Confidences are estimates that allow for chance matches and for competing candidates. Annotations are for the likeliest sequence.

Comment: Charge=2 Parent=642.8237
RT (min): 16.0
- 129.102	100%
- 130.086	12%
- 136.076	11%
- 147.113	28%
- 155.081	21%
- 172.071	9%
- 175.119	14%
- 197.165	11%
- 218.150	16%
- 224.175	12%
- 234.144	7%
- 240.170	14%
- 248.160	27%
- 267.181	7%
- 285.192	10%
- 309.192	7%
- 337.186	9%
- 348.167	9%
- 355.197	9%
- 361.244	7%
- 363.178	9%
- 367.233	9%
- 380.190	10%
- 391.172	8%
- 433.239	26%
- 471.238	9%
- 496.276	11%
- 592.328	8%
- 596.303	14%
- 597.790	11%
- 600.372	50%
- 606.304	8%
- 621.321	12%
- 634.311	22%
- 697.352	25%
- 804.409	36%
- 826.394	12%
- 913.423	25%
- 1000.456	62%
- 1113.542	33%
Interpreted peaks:
ion	m/z
y1 +K	147.113
y2 +A	218.150
y4 +SQ	433.239
y5 +Y	596.303
y6 +T	697.352
y7 +E	826.394
y8 +S	913.423
y9 +S	1000.456
y10 +L	1113.542
b2 +[Carbamyl]-KL	285.192
y1-H2O	129.102
y1-NH3	130.086
b2-H2O	267.181
b3-NH3	355.197
precursor-NH3++	634.311
Y immonium	136.076
Sequence: [Carbamyl]-KLSSETYSQAK, secure
Modified residues: carbamylation on the N-terminus; Formula: C54H89N15O21; Explained intensity: 56%; Observed mass: 1283.633 Da

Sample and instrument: Source species: Homo sapiens. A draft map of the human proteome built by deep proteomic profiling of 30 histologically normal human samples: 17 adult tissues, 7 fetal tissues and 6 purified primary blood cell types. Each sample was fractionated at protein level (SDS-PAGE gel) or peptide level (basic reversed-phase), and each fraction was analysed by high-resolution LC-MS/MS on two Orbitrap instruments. Experimental condition: clinical group: histologically normal; time: adult; material: natural killer cells; extract: basic reversed-phase peptide fractionation; method: basic reversed-phase fractionation, LTQ Orbitrap Elite; fraction: 15. The protease used was trypsin. The experiment used HCD for fragmentation.